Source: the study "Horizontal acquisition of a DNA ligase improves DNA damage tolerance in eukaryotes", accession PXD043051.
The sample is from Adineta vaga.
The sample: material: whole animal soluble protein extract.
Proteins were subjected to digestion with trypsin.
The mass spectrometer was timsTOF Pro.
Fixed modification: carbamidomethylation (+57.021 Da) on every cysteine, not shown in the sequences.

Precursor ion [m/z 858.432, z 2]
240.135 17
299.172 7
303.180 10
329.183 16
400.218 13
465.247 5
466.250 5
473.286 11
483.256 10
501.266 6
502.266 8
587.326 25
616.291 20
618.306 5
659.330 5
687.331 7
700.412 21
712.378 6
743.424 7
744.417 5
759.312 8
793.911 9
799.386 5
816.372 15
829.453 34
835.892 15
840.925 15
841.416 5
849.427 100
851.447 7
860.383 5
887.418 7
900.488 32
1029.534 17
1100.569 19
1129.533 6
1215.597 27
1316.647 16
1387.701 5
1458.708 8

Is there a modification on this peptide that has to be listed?
No modifications to list.

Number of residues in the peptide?
A total of 16 residues.

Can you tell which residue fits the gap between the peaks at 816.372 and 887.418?
The separation is 71.046, consistent with alanine (A) at residue mass 71.037.

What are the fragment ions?
303.180 → y_2
473.286 → y_4
587.326 → y_5
700.412 → y_6
829.453 → y_7
900.488 → y_8
1029.534 → y_9
1100.569 → y_10
1215.597 → y_11
1316.647 → y_12
1387.701 → y_13
1458.708 → y_14
793.911 → y_15²⁺
329.183 → b_3
400.218 → b_4
501.266 → b_5
616.291 → b_6
687.331 → b_7
816.372 → b_8
887.418 → b_9
1129.533 → b_11
240.135 → b_2-H2O
483.256 → b_5-H2O
849.427 → precursor-H2O²⁺
299.172 → int(GLQ)

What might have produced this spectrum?
1. EKAATDAEAELNGLQR, firm

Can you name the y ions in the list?
y2, y4, y5, y6, y7, y8, y9, y10, y11, y12, y13, y14 and y15.

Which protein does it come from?
Tropomyosin (EDS130_LOCUS1051, A0A813N2Z0, Adineta ricciae), residues 85 to 100.

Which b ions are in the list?
b3, b4, b5, b6, b7, b8, b9 and b11.

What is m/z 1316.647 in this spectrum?
That's y_12 at m/z 1316.647, in other words the last 12 residues (TDAEAELNGLQR), charge 1+.